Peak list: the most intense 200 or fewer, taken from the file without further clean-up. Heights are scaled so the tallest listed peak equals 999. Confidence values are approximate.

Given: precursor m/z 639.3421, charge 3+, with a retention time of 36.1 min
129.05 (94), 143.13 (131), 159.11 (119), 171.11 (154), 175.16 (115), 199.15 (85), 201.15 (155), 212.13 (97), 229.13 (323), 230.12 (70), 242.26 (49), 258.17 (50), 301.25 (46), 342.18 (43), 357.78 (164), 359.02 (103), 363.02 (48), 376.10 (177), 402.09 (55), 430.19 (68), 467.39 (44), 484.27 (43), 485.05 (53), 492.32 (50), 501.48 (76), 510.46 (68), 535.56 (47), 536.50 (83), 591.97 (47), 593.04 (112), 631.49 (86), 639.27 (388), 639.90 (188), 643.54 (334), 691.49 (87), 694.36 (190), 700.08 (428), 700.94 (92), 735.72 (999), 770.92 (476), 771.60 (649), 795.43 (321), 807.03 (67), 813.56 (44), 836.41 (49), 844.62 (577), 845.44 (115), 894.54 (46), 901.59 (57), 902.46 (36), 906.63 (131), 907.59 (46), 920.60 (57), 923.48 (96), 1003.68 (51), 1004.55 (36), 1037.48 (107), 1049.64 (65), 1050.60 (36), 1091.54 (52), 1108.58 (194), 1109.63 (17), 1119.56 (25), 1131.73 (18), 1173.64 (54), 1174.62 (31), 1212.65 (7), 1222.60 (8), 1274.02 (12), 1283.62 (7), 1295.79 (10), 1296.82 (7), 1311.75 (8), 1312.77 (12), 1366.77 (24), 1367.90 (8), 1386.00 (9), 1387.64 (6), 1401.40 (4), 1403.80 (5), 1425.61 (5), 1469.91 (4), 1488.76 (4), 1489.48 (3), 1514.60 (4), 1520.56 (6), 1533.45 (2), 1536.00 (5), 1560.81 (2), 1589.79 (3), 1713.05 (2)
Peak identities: 175.16 [y1 +R]; 643.54 [y11++]; 700.08 [y12++ +L]; 1469.91 [y13 +A]; 735.72 [y13++]; 770.92 [y14++ +A]; 844.62 [y15++ +F]; 901.59 [y16++ +N]; 229.13 [b2 +NN]; 376.10 [b3 +F]; 631.49 [b6 +AAL]; 212.13 [b2-NH3]; 430.19 [b4-NH3]; 201.15 [a2]; 357.78 [y9+++ or y6++]; 593.04 [y10++ or b11-H2O++]
Possible peptides:
- NNFAALTNLQDRAPSKR (99%)
Modifications: none | Theoretical neutral mass: 1915.0024 Da | Precursor error: +1.1 ppm | Bonds covered: 7 of 16 | Source protein: 3',5'-cyclic-AMP phosphodiesterase 4D (Pde4d, Q01063) | Location: 177-193 | Stretches of unproven order: T7-K16

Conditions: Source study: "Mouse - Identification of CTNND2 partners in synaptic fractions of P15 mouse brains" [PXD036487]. Species of origin: Mus musculus. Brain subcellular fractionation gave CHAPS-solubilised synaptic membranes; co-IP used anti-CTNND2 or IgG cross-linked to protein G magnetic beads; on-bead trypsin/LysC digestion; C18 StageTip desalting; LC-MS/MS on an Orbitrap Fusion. Sample conditions: strain: Swiss; material: brain synaptic membrane fraction; time: postnatal day 15. The peptides result from digestion with trypsin. Instrument = Orbitrap Fusion; fragmentation = HCD. Low-resolution MS/MS; allow 0.5 m/z on fragment masses.